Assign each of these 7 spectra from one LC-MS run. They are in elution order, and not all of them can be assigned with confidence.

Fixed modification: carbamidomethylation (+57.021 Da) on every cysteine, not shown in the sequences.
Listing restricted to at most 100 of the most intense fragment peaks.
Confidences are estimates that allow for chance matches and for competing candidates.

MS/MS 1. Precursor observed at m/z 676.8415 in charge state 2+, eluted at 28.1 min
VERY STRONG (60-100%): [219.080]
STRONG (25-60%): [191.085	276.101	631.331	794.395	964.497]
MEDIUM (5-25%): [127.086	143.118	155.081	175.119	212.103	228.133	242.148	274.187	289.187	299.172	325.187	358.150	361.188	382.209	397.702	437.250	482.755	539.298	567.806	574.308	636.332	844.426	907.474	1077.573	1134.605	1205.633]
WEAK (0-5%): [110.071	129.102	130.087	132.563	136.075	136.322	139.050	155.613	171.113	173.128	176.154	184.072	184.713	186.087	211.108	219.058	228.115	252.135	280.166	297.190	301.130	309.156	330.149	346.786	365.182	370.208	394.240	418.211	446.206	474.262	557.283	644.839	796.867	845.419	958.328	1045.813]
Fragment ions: [(175.119, "y1 +R"), (274.187, "y2 +V"), (437.250, "y3 +Y"), (574.308, "y4 +H"), (631.331, "y5 +G"), (794.395, "y6 +Y"), (397.702, "y6(2+)"), (907.474, "y7 +L"), (964.497, "y8 +G"), (482.755, "y8(2+)"), (1077.573, "y9 +L"), (539.298, "y9(2+)"), (1134.605, "y10 +G"), (567.806, "y10(2+)"), (1205.633, "y11 +A"), (219.080, "b2 +M[Oxidation]A"), (276.101, "b3 +G"), (446.206, "b5 +LG"), (557.283, "y4-NH3"), (155.081, "b2-CH4SO"), (212.103, "b3-CH4SO"), (325.187, "b4-CH4SO"), (382.209, "b5-CH4SO"), (191.085, "a2"), (418.211, "a5"), (644.839, "p-CH4SO(2+)"), (143.118, "int. GL-CO"), (171.113, "int. GL"), (228.133, "int. GLG"), (242.148, "int. AGL"), (299.172, "int. AGLG"), (301.130, "int. HY"), (358.150, "int. YGH"), (110.071, "H immonium"), (136.075, "Y immonium")]
Best candidate: M[Oxidation]AGLGLYGHYVR - confident, 99%
Neutral mass: 1351.668 Da; Order taken from the database: none

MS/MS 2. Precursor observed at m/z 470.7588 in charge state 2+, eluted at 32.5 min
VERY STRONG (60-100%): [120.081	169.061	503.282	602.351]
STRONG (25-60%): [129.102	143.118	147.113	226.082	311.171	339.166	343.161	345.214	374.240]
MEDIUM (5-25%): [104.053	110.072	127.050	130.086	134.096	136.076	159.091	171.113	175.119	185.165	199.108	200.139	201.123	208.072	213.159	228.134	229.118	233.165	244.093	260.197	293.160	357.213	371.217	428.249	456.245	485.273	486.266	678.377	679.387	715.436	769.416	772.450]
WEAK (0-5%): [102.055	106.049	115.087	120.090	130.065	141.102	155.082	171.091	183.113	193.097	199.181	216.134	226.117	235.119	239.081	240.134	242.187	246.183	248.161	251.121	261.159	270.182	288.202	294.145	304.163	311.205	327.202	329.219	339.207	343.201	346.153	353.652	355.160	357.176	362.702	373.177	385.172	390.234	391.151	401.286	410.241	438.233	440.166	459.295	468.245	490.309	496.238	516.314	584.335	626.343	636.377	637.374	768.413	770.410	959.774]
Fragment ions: [(147.113, "y1 +K"), (260.197, "y2 +L"), (374.240, "y3 +N"), (503.282, "y4 +E"), (602.351, "y5 +V"), (715.436, "y6 +L"), (772.450, "y7 +G"), (169.061, "b2 +AD[Dehydrated]"), (226.082, "b3 +G"), (339.166, "b4 +L"), (438.233, "b5 +V"), (129.102, "y1-H2O"), (130.086, "y1-NH3"), (242.187, "y2-H2O"), (357.213, "y3-NH3"), (485.273, "y4-H2O"), (584.335, "y5-H2O"), (208.072, "b3-H2O"), (311.171, "a4"), (410.241, "a5"), (143.118, "int. GL-CO"), (171.113, "int. GL"), (185.165, "int. LV-CO"), (200.139, "int. NL-CO"), (201.123, "int. VE-CO"), (213.159, "int. LV"), (228.134, "int. NL"), (229.118, "int. VE"), (244.093, "int. EN"), (270.182, "int. GLV"), (343.161, "int. VEN"), (357.176, "int. ENL"), (456.245, "int. LVEN"), (102.055, "E immonium")]
Best candidate: AD[Dehydrated]GLVENLK - probable, 90%
Neutral mass: 939.503 Da; Order taken from the database: A1-D2

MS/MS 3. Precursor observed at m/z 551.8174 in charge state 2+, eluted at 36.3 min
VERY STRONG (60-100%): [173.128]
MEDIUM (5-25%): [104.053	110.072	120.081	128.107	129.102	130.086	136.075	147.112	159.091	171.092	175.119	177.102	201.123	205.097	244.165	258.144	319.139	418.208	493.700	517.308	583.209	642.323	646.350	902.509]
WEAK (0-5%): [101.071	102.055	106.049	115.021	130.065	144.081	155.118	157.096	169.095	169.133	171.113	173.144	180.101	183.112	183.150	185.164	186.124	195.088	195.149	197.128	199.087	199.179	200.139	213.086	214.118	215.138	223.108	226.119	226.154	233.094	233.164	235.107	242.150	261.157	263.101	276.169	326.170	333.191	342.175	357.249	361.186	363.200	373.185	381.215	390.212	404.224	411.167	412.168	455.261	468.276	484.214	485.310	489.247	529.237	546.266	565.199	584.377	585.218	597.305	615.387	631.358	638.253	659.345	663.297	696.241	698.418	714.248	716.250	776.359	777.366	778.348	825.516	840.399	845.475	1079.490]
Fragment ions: [(147.112, "y1 +K"), (244.165, "y2 +P"), (357.249, "y3 +I"), (485.310, "y4 +Q"), (584.377, "y5 +V"), (698.418, "y6 +N"), (902.509, "y8 +GF"), (201.123, "b2 +SI"), (258.144, "b3 +G"), (129.102, "y1-H2O"), (130.086, "y1-NH3"), (226.154, "y2-H2O"), (468.276, "y4-NH3"), (183.112, "b2-H2O"), (173.128, "a2"), (171.113, "int. IG"), (177.102, "int. GF-CO"), (186.124, "int. NV-CO"), (205.097, "int. GF"), (214.118, "int. NV"), (242.150, "int. QI"), (319.139, "int. GFN"), (342.175, "int. NVQ"), (361.186, "int. FNV"), (418.208, "int. GFNV"), (455.261, "int. NVQI"), (489.247, "int. FNVQ"), (101.071, "Q immonium"), (120.081, "F immonium")]
Best candidate: SIGFNVQIPK - confident, 99%
Neutral mass: 1101.620 Da; Order taken from the database: S1-I2

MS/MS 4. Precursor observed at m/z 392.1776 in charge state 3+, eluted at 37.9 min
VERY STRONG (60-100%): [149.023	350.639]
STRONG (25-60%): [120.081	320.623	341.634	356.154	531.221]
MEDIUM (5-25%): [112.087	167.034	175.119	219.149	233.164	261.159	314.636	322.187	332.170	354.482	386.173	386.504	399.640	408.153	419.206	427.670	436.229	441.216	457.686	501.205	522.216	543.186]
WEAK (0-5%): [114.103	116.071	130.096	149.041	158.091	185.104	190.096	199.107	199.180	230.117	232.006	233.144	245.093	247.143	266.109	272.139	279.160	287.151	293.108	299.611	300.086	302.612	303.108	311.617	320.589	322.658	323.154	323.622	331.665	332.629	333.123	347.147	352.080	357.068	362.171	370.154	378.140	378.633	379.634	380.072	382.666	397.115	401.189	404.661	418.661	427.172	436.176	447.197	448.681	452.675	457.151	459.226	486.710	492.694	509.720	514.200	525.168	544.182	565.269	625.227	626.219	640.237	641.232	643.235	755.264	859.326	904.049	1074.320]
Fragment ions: [(175.119, "y1 +R"), (322.187, "y2 +F"), (436.229, "y3 +N"), (565.269, "y4 +E"), (331.665, "y5(2+) +P"), (408.153, "y6(2+) +D[Cation:Ca]"), (457.686, "y7(2+) +V"), (531.221, "y8(2+) +F"), (354.482, "y8(3+)"), (261.159, "b2 +LF"), (158.091, "y1-NH3"), (419.206, "y3-NH3"), (322.658, "y5-H2O(2+)"), (323.154, "y5-NH3(2+)"), (399.640, "y6-NH3(2+)"), (448.681, "y7-H2O(2+)"), (522.216, "y8-H2O(2+)"), (233.164, "a2"), (386.173, "p-H2O(3+)"), (386.504, "p-NH3(3+)"), (112.087, "R-NH3 immonium"), (120.081, "F immonium")]
Best candidate: LFVDPENFR plus a calcium ion in place of two protons (+37.947 Da), site not determined - probable, 90%
Neutral mass: 1173.511 Da

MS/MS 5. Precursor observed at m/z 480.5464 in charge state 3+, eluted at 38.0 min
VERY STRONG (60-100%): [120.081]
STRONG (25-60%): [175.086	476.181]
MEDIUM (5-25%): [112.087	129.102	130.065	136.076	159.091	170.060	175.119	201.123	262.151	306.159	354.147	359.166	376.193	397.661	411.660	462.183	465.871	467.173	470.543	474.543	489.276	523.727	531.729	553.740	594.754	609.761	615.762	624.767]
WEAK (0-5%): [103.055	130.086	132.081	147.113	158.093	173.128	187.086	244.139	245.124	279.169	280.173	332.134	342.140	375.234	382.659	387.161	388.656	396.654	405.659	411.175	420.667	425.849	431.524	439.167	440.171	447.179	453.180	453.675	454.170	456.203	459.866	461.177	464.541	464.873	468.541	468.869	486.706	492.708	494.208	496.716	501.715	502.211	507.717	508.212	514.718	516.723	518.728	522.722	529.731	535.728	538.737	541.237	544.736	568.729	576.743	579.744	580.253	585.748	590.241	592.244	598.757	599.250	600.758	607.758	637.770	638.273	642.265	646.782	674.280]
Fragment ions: [(175.119, "y1 +R"), (262.151, "y2 +S"), (376.193, "y3 +N"), (489.276, "y4 +I"), (553.740, "y9(2+)"), (646.782, "y10(2+) +W"), (431.524, "y10(3+)"), (158.093, "y1-NH3"), (244.139, "y2-H2O"), (245.124, "y2-NH3"), (359.166, "y3-NH3"), (494.208, "y8-H2O(2+)"), (544.736, "y9-H2O(2+)"), (637.770, "y10-H2O(2+)"), (638.273, "y10-NH3(2+)"), (580.253, "b4-H2O"), (306.159, "a2"), (474.543, "p-H2O(3+)"), (112.087, "R-NH3 immonium"), (120.081, "F immonium"), (136.076, "Y immonium"), (159.091, "W immonium")]
Best candidate: FWTYVSEINSR + a calcium ion in place of two protons (+37.947 Da) (site open) - probable, 90%
Neutral mass: 1438.617 Da

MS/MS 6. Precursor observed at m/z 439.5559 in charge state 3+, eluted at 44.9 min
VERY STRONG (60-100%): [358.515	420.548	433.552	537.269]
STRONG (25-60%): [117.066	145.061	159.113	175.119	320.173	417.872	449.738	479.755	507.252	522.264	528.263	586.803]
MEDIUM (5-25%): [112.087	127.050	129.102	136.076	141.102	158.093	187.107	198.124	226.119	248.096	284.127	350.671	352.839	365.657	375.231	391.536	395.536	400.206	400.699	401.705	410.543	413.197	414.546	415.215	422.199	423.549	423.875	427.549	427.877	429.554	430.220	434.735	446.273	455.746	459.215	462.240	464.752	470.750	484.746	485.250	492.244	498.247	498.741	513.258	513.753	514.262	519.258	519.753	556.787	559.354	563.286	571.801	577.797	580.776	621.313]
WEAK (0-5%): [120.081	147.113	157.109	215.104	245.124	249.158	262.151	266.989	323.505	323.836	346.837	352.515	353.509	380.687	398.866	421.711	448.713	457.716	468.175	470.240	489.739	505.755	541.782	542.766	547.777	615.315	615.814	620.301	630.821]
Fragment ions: no ion series assigned
Best candidate: no peptide assigned
Neutral mass: 1315.646 Da

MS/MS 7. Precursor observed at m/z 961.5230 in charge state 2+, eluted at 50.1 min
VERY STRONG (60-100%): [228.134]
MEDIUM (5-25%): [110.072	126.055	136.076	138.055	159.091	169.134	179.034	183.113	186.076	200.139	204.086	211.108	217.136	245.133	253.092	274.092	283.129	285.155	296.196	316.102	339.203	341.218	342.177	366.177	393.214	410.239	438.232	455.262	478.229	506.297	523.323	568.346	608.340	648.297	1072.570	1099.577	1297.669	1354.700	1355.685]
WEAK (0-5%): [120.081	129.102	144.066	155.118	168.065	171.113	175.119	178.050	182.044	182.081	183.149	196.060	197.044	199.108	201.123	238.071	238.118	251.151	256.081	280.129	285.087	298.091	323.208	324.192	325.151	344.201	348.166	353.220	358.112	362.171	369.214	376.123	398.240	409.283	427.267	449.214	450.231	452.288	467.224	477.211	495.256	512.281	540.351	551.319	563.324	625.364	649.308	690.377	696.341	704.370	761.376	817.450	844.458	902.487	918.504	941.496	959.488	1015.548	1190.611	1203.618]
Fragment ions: [(182.081, "y1 +Y"), (283.129, "y2 +T"), (648.297, "y5 +HDL"), (761.376, "y6 +I"), (1099.577, "y9 +PIQ"), (1297.669, "y11 +PT"), (1354.700, "y12 +G"), (228.134, "b2 +IN"), (341.218, "b3 +L"), (455.262, "b4 +N"), (568.346, "b5 +L"), (625.364, "b6 +G"), (211.108, "b2-NH3"), (323.208, "b3-H2O"), (324.192, "b3-NH3"), (438.232, "b4-NH3"), (551.319, "b5-NH3"), (608.340, "b6-NH3"), (200.139, "a2"), (427.267, "a4"), (540.351, "a5"), (171.113, "int. LG"), (199.108, "int. PT"), (251.151, "int. IH"), (253.092, "int. HD"), (285.155, "int. NLG"), (339.203, "int. PIQ"), (342.177, "int. NLN"), (366.177, "int. IHD"), (369.214, "int. LGPT"), (398.240, "int. LNLG"), (452.288, "int. PIQI"), (467.224, "int. HDLT"), (704.370, "int. PIQIHD"), (110.072, "H immonium"), (136.076, "Y immonium")]
Best candidate: INLNLGPTPIQIHDLTY - confident, 99%
Neutral mass: 1921.031 Da; Order taken from the database: I1-N2, P7-T8, P9-Q11, H13-L15

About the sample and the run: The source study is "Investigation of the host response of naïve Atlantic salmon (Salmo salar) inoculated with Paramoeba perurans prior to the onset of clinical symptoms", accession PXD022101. The sample is from Salmo salar. Sample details: material: blood serum. Proteins were cut into peptides with trypsin. MS2 spectra: HCD, acquired on Q Exactive.